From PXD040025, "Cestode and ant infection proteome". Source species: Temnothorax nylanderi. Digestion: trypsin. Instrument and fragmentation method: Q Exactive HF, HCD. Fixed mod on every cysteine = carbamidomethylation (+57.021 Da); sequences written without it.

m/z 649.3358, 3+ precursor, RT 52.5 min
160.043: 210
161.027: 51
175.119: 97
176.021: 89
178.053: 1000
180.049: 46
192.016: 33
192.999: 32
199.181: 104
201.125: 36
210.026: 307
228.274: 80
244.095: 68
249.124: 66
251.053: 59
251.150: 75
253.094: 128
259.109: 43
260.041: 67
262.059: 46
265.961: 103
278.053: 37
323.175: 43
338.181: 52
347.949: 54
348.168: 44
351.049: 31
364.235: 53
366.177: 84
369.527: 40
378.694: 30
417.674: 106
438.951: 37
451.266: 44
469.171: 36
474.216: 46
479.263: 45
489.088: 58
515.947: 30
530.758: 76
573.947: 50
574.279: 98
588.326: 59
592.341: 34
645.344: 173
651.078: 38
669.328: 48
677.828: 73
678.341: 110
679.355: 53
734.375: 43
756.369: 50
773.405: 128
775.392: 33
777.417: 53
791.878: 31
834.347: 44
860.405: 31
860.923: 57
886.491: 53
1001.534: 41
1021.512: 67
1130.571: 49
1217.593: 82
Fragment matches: 175.119 (y1); 199.181 (a2); 323.175 (y5++); 338.181 (y2); 364.235 (b3); 366.177 (int. LHD); 378.694 (y6-NH3++); 451.266 (y3); 469.171 (int. HSED); 479.263 (b4); 530.758 (b9++); 573.947 (y14+++); 574.279 (y14+++ isotope); 588.326 (y4); 592.341 (b5); 645.344 (y5); 669.328 (y11-NH3++); 677.828 (y11++); 734.375 (y12++); 756.369 (y6-NH3); 773.405 (y6); 791.878 (y13++); 860.405 (y14++); 886.491 (y7); 1001.534 (y8); 1130.571 (y9); 1217.593 (y10)
Sequence: LLHDIHSEDIQGHLYR
Match confidence: firm
PTMs: none; Backbone bonds with an ion: 14 of 15; Precursor neutral mass: 1944.986 Da; Residues the ladder does not order: none